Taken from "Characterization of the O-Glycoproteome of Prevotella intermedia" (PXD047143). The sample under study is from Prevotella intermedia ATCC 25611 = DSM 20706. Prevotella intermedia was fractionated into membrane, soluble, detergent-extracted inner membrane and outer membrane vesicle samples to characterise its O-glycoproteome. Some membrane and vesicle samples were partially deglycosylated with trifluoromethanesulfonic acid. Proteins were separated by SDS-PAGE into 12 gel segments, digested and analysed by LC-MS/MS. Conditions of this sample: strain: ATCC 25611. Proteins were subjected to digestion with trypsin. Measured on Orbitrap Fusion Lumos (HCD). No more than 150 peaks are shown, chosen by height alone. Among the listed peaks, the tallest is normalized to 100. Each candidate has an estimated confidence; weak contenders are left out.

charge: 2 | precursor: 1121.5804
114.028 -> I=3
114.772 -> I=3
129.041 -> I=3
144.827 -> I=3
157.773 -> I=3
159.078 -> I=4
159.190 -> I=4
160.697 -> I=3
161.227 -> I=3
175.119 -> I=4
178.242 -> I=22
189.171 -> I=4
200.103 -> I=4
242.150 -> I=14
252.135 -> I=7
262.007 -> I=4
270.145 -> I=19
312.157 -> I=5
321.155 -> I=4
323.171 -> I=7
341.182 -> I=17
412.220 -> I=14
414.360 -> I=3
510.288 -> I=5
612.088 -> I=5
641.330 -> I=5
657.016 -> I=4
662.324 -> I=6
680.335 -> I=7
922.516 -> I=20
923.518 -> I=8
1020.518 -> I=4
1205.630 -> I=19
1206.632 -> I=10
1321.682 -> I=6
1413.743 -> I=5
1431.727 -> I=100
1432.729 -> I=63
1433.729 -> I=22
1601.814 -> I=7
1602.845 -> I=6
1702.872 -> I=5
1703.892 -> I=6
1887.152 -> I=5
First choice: [Acetyl]-NIAAQTGIPEPADWFSTLLR
Conf.: tentative, 40%
Could also be: something unlisted [tentative, 60%]
Observed mass: 2241.146 Da
Fragment annotation:
159.078,int. TG
175.119,y1
200.103,int. AQ
242.150,a2
252.135,b2-H2O
270.145,b2
323.171,b3-H2O
341.182,b3
412.220,b4
641.330,b6
680.335,b7-H2O
922.516,y7
923.518,y7 iso1
1431.727,y12
1432.729,y12 iso1
1433.729,y12 iso2
1702.872,y15